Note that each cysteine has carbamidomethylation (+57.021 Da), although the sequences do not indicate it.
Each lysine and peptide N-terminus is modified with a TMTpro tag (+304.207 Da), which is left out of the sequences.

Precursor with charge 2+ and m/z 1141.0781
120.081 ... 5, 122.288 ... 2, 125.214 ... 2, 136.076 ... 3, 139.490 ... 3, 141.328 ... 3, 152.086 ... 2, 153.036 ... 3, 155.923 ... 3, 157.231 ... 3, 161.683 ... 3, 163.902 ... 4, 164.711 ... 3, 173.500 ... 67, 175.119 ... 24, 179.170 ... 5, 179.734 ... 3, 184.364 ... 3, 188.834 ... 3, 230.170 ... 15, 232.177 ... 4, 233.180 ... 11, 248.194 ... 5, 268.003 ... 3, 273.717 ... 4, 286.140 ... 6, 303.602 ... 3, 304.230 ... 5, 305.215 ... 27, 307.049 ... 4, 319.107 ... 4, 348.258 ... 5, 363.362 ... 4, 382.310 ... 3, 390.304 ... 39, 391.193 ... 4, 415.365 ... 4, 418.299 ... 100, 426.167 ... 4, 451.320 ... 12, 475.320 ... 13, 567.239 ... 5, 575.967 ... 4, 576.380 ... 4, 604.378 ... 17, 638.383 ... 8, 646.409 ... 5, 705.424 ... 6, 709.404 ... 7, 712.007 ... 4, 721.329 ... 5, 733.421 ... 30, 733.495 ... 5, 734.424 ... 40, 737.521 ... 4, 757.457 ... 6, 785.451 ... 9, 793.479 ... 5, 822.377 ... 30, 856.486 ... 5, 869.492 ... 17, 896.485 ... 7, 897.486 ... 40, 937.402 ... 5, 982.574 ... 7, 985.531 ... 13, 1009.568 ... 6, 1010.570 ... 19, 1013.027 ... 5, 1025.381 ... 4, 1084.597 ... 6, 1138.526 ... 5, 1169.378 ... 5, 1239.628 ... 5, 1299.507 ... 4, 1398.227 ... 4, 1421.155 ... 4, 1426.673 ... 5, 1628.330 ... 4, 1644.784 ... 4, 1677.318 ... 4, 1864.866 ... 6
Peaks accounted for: 175.119 -> y1 +R, 391.193 -> y3 +TD, 721.329 -> y6 +CGI, 822.377 -> y7 +T, 937.402 -> y8 +D, 418.299 -> b1 +L, 475.320 -> b2 +G, 638.383 -> b3 +Y, 785.451 -> b4 +F, 856.486 -> b5 +A, 985.531 -> b6 +E, 1084.597 -> b7 +V, 390.304 -> a1, 757.457 -> a4, 319.107 -> int TCG, 120.081 -> F immonium, 136.076 -> Y immonium, 305.215 -> cleaved tag
Candidate: LGYFAEVLFDTCGITDR
Confidence: 99%
Other candidates: -
PTMs: only the fixed ones; Molecular formula: C97[13C]7H158N22[15N]2O31S; Precursor mass error: -0.2 ppm; Share of listed intensity explained: 38%; Bond coverage: 12 of 16; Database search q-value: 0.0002; Protein: Contactin-associated protein 1 (Cntnap1, P97846); Location: 528-544; Taxon: Rattus norvegicus; Precursor neutral mass: 2280.142 Da

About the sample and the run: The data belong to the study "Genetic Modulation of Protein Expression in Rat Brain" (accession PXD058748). The sample was prepared from Rattus norvegicus. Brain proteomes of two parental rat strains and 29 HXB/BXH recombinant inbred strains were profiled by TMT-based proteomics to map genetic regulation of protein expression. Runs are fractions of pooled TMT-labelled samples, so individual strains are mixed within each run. Recorded for this sample: material: whole brain. Enzyme used for proteolysis: trypsin. How were the spectra acquired? On Orbitrap Fusion, using HCD.